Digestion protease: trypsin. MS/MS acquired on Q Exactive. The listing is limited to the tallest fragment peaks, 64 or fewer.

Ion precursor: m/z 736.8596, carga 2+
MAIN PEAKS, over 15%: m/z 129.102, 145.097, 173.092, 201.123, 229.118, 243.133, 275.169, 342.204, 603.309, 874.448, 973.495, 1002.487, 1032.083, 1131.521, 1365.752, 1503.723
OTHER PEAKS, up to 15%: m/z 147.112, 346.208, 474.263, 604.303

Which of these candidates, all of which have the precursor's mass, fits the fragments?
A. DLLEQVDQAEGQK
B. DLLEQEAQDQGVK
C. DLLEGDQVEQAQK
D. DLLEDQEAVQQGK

It is C, DLLEGDQVEQAQK.

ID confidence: 90%
Fragment matches: 147.11 [y1] | 275.17 [y2] | 346.21 [y3] | 474.26 [y4] | 603.31 [y5] | 1002.49 [y9] | 1131.52 [y10] | 229.12 [b2] | 342.20 [b3] | 129.10 [y1-H2O] | 201.12 [a2] | 243.13 [int. LE]